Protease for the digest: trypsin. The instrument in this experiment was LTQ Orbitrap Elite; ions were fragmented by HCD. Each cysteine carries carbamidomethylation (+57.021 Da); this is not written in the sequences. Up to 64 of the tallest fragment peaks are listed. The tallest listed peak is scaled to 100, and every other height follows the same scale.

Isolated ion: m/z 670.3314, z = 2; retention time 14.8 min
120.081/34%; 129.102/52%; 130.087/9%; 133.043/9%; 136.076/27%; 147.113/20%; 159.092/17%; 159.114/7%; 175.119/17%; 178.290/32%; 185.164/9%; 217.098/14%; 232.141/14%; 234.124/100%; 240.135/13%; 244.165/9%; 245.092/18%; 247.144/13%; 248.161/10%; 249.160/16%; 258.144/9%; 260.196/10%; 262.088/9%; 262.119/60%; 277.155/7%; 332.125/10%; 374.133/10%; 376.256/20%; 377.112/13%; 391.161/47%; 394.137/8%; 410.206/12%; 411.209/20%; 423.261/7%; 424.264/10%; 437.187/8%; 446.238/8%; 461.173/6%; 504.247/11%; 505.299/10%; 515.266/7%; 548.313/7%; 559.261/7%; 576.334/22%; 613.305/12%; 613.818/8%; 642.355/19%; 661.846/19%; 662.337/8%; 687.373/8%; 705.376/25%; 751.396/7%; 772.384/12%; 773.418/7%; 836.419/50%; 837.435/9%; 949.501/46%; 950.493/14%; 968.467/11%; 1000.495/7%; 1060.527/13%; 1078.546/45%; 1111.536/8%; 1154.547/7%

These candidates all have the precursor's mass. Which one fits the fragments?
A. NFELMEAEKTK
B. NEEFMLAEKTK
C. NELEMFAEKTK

Result: A, NFELMEAEKTK. Matched ions (b and y): 13 for A, 6 for B and 6 for C.

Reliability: 0.99
Ion assignments: y1 147.113; y2 248.161; y3 376.256; y4 505.299; y5 576.334; y6 705.376; y7 836.419; y8 949.501; y9 1078.546; y10++ 613.305; b2 262.119; b3 391.161; b4 504.247; y1-H2O 129.102; y1-NH3 130.087; y6-H2O 687.373; y9-H2O 1060.527; b2-NH3 245.092; b3-NH3 374.133; a2 234.124; int. EK-H2O 240.135; int. EK 258.144; int. MEA 332.125; int. MEAE 461.173; imm. F 120.081